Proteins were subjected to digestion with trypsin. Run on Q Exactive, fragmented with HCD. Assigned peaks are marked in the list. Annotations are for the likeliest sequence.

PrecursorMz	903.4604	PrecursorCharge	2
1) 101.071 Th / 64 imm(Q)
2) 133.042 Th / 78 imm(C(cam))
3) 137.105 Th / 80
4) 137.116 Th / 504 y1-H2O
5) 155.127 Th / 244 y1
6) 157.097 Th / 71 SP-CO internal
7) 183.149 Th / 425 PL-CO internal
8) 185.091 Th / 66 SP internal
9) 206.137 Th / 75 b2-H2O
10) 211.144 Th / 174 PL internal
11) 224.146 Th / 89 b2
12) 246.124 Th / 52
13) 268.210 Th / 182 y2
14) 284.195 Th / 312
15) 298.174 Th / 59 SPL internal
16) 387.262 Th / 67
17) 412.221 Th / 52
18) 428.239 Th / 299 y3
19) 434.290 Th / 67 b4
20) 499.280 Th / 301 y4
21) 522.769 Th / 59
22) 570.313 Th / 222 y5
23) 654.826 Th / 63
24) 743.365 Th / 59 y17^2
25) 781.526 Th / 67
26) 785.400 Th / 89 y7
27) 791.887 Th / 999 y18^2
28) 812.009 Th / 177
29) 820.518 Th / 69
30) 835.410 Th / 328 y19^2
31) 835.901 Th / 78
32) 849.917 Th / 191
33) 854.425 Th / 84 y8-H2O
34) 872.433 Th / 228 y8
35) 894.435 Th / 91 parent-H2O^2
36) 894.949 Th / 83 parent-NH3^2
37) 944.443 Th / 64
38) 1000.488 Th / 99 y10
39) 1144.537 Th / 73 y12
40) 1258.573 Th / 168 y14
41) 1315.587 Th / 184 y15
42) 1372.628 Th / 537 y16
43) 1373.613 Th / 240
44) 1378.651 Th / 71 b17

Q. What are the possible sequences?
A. K[+8.0142]SPLGGGGGSGASSQAAC[+57.0215]LK[+8.0142]
Reliability: firm, 99%

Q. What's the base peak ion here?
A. At m/z 791.887 the ion is y18^2, which denotes the last 18 residues (PLGGGGGSGASSQAACLK), charge 2+.

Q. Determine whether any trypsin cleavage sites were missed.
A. No site was missed.